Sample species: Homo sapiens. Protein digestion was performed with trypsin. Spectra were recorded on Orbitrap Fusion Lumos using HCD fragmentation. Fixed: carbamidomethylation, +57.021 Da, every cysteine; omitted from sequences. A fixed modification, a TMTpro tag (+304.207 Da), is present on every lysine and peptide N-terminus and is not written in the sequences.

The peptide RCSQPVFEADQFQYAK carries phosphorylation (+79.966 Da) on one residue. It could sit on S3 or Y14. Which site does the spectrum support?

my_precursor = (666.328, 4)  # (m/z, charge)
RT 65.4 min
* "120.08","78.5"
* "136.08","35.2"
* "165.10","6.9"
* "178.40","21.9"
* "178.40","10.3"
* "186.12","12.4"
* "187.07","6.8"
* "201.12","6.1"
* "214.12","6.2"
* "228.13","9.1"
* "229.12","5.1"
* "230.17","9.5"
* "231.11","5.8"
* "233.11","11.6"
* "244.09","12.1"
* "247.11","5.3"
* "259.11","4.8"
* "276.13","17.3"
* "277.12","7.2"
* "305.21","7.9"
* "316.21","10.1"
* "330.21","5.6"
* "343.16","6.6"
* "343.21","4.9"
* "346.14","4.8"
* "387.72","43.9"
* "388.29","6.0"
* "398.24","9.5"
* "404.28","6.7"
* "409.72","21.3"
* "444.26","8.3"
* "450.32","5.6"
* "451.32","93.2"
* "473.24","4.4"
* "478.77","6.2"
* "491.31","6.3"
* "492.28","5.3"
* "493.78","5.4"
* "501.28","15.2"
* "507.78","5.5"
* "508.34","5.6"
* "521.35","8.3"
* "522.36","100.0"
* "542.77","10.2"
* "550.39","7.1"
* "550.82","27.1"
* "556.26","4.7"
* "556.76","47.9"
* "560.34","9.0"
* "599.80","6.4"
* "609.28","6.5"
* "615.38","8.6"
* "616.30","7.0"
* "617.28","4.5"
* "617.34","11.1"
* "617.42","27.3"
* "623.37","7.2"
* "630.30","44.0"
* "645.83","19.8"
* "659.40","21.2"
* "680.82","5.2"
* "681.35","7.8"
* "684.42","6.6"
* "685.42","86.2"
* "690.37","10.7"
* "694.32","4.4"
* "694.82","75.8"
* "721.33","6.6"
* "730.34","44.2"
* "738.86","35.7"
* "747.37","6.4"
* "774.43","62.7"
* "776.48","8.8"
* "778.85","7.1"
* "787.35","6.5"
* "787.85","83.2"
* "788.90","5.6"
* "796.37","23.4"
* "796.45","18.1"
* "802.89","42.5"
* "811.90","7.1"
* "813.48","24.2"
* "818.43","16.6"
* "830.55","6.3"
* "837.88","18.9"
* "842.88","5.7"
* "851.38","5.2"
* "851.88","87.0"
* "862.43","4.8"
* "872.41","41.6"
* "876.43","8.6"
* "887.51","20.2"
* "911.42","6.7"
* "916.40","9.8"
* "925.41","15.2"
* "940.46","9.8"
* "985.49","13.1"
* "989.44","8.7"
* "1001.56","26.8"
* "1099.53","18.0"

The site is S3, and the peptide is written RCS(+79.97)QPVFEADQFQYAK. Take y3 at 685.42, b10²⁺ at 787.85 and b11²⁺ at 851.88: this evidence fits S3 and not Y14.

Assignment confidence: very strong
Assignments: 120.08 = imm F, 136.08 = imm Y, 187.07 = internal AD, 244.09 = internal DQ, 259.11 = internal FE-H2O, 276.13 = internal QF, 277.12 = internal FE, 305.21 = cleaved tag, 343.21 = y3²⁺, 409.72 = b4-H3PO4²⁺, 451.32 = y1, 473.24 = internal PVFE, 507.78 = b6-H3PO4²⁺, 522.36 = y2, 556.76 = b6²⁺, 630.30 = b7²⁺, 645.83 = b8-H3PO4²⁺, 681.35 = b9-H3PO4²⁺, 685.42 = y3, 690.37 = b3-H3PO4, 694.82 = b8²⁺, 721.33 = b9-H2O²⁺, 730.34 = b9²⁺, 738.86 = b10-H3PO4²⁺, 778.85 = b10-H2O²⁺, 787.85 = b10²⁺, 796.45 = y4-NH3, 802.89 = b11-H3PO4²⁺, 813.48 = y4, 818.43 = b4-H3PO4, 842.88 = b11-H2O²⁺, 851.88 = b11²⁺, 876.43 = b12-H3PO4²⁺, 916.40 = b4, 925.41 = b12²⁺, 940.46 = b13-H3PO4²⁺, 989.44 = b13²⁺